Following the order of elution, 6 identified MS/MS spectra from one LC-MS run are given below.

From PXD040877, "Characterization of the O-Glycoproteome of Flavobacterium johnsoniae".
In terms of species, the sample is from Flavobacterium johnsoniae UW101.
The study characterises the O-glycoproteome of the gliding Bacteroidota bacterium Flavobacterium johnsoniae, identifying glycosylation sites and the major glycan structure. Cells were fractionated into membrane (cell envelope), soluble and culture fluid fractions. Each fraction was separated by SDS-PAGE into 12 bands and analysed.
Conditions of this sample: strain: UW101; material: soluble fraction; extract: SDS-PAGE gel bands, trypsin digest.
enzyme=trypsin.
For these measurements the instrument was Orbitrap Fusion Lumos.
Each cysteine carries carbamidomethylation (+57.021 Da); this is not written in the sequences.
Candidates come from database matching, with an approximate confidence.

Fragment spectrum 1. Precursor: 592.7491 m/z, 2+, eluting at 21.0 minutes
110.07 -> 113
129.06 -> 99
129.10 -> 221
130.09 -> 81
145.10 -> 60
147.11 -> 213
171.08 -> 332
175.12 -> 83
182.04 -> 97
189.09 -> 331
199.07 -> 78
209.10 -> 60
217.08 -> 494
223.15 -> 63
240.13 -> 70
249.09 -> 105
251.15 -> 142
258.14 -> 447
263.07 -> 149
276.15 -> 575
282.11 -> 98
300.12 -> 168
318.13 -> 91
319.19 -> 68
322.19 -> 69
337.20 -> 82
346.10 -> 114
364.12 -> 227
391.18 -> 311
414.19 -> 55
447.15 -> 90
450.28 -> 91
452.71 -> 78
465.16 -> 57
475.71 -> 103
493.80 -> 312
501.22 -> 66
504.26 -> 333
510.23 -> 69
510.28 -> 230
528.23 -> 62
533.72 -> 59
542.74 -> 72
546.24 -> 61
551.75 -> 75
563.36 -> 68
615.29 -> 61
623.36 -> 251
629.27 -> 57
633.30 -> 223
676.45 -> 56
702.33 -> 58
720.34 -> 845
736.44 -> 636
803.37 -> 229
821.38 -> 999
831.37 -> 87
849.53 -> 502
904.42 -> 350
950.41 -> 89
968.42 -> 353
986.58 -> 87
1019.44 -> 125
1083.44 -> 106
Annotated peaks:
mz,ion
147.11,y1 +K
276.15,y2 +E
391.18,y3 +D
504.26,y4 +L
633.30,y5 +E
720.34,y6 +S
821.38,y7 +T
968.42,y8 +M(ox)
1083.44,y9 +D
217.08,b2 +TD
364.12,b3 +M(ox)
465.16,b4 +T
129.10,y1-H2O
130.09,y1-NH3
258.14,y2-H2O
615.29,y5-H2O
702.33,y6-H2O
803.37,y7-H2O
904.42,y8-CH4SO
950.41,y8-H2O
475.71,y8-H2O++
1019.44,y9-CH4SO
199.07,b2-H2O
300.12,b3-CH4SO
346.10,b3-H2O
447.15,b4-H2O
189.09,a2
249.09,int(M(ox)T)
263.07,int(DM(ox))
318.13,int(TSE)
Interpretation: TDM(ox)TSELDEK, almost certain
Another precursor seems to contribute: KAHLILPTHR [z=2] - y1 175.12, b3 337.20, b4 450.28, y4 510.28, b5 563.36, y5 623.36, b6 676.45, y6 736.44, y7 849.53, y8 986.58

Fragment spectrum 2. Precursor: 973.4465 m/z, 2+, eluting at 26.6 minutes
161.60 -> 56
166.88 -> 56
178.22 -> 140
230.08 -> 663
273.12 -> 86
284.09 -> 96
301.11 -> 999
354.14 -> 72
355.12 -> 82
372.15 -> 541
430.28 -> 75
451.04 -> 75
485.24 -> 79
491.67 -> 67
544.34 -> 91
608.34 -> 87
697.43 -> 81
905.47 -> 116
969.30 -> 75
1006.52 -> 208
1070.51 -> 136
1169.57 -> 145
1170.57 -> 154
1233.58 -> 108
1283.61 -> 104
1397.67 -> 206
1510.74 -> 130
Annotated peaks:
mz,ion
608.34,y5
1070.51,y9
1233.58,y10 +Y
230.08,b2 +ND
301.11,b3 +A
372.15,b4 +A
485.24,b5 +I
905.47,y8-CH4SO
1006.52,y9-CH4SO
1169.57,y10-CH4SO
1397.67,y12-CH4SO
284.09,b3-NH3
354.14,b4-H2O
355.12,b4-NH3
273.12,a3
1170.57,y10-CH4SO isotope
Interpretation: NDAAINNYTTMESM(ox)VKK, highly likely; else NDAAINNYTTM(ox)ESMVKK, less likely

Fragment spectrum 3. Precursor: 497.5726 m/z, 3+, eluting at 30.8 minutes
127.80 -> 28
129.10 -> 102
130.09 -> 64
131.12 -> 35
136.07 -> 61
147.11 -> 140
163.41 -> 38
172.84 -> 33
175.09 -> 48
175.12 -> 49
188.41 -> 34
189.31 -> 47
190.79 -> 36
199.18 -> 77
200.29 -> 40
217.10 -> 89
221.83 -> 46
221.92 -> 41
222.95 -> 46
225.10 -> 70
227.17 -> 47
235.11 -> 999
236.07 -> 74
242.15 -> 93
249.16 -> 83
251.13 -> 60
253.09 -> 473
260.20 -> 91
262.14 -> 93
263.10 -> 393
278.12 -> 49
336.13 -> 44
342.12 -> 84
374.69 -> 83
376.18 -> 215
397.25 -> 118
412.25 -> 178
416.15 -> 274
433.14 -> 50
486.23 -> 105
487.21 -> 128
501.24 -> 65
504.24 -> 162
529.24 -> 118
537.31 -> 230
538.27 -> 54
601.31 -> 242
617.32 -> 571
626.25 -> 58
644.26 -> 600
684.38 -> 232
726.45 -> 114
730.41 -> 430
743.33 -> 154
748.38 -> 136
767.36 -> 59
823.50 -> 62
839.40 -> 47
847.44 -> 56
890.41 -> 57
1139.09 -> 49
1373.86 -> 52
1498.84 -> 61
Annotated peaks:
mz,ion
147.11,y1 +K
260.20,y2 +L
397.25,y3 +H
601.31,y5 +GM(ox)
748.38,y6 +F
374.69,y6++
847.44,y7 +V
253.09,b2 +DH
416.15,b3 +Y
529.24,b4 +I
644.26,b5 +D
743.33,b6 +V
129.10,y1-H2O
130.09,y1-NH3
537.31,y5-CH4SO
684.38,y6-CH4SO
626.25,b5-H2O
225.10,a2
501.24,a4
342.12,int(GM(ox)H)
136.07,Imm-Y
Interpretation: DHYIDVFGM(ox)HLK, almost certain
Another precursor seems to contribute: DFILQNDK [z=2] - y2 262.14, b2 263.10, y3 376.18, y4 504.24, b5 617.32, y6 730.41

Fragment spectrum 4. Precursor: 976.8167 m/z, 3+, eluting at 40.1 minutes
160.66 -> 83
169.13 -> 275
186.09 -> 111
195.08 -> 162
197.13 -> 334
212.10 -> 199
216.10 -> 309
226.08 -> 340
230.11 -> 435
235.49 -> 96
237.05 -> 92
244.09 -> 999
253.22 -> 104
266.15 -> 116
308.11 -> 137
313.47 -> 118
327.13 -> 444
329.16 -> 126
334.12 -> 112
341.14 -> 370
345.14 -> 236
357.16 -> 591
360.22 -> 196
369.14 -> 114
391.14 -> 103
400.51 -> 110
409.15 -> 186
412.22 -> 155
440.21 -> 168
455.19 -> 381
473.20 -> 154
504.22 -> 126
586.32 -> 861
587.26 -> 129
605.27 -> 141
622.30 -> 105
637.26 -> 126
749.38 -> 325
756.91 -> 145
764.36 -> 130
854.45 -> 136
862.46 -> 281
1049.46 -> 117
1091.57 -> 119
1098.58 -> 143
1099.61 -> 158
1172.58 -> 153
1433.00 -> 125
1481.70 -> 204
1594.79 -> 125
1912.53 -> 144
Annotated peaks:
mz,ion
360.22,y3 +NVK
586.32,y5 +PE
749.38,y6 +Y
862.46,y7 +L
1098.58,y9 +HV
244.09,b2 +NE
345.14,b3 +T
473.20,b4 +Q
226.08,b2-H2O
327.13,b3-H2O
455.19,b4-H2O
216.10,a2
169.13,int(PV-CO)
186.09,int(AN)
197.13,int(PV)
212.10,int(TQ-H2O)
230.11,int(TQ)
308.11,int(CF)
341.14,int(PEN)
357.16,int(PVC)
391.14,int(CFT-H2O)
409.15,int(CFT)
440.21,int(PENV)
504.22,int(PVCF)
605.27,int(PVCFT)
Interpretation: NETQIPVCFTLDAGANVHVLYPENVK, highly likely

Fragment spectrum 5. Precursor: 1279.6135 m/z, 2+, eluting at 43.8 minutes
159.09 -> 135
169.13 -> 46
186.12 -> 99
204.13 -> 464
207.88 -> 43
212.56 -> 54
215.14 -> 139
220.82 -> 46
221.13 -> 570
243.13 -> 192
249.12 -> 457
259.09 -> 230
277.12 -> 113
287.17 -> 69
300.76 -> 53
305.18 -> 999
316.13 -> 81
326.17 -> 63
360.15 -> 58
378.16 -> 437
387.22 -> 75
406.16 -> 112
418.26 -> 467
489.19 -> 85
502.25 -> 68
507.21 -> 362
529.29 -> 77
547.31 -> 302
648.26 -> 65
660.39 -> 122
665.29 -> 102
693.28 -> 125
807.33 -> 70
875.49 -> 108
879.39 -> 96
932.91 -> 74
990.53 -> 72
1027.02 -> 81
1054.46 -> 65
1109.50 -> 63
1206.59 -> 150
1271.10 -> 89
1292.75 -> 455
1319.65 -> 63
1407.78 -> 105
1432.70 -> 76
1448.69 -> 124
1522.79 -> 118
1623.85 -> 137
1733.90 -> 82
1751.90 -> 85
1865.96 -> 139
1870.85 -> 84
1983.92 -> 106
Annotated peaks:
mz,ion
204.13,y2 +GK
305.18,y3 +T
418.26,y4 +I
547.31,y5 +E
660.39,y6 +I
1292.75,y11
1407.78,y12 +D
1522.79,y13 +D
1623.85,y14 +T
1751.90,y15 +Q
1865.96,y16 +N
249.12,b2 +TF
378.16,b3 +E
507.21,b4 +E
693.28,b5 +W
807.33,b6 +N
186.12,y2-H2O
287.17,y3-H2O
529.29,y5-H2O
1733.90,y15-H2O
360.15,b3-H2O
489.19,b4-H2O
221.13,a2
665.29,a5
1271.10,precursor-NH3++
215.14,int(IT)
243.13,int(IE)
259.09,int(EE)
277.12,int(FE)
316.13,int(EW)
406.16,int(FEE)
159.09,Imm-W
Interpretation: TFEEWNQTDDLRSYLIEITGK, almost certain

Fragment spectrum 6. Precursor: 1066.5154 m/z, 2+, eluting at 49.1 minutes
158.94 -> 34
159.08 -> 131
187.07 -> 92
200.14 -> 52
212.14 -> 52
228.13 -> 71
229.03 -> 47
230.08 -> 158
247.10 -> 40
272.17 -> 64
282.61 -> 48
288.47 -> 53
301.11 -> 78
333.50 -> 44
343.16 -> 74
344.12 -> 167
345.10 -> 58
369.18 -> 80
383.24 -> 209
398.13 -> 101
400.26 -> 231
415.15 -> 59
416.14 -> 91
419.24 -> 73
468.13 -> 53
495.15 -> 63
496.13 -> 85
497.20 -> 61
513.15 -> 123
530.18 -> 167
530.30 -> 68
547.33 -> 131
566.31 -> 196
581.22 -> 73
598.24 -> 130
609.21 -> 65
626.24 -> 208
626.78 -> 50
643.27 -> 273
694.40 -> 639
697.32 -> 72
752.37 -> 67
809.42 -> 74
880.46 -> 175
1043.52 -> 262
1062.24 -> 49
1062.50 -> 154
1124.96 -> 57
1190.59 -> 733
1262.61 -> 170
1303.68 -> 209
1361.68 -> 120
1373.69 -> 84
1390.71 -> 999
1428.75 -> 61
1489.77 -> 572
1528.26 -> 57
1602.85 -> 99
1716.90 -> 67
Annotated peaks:
mz,ion
400.26,y3 +PRK
547.33,y4 +F
694.40,y5 +F
809.42,y6 +D
880.46,y7 +A
1043.52,y8 +Y
1190.59,y9 +F
1303.68,y10 +I
1390.71,y11 +S
1489.77,y12 +V
1602.85,y13 +L
1716.90,y14 +N
187.07,b2 +DA
301.11,b3 +N
416.14,b4 +D
530.18,b5 +N
643.27,b6 +L
383.24,y3-NH3
530.30,y4-NH3
1373.69,y11-NH3
398.13,b4-H2O
513.15,b5-NH3
626.24,b6-NH3
159.08,a2
200.14,int(NL-CO)
228.13,int(NL)
230.08,int(ND)
343.16,int(DNL)
344.12,int(NDN)
415.15,int(ANDN)
497.20,int(FYAD)
Interpretation: DANDNLVSIFYADFFPRK, almost certain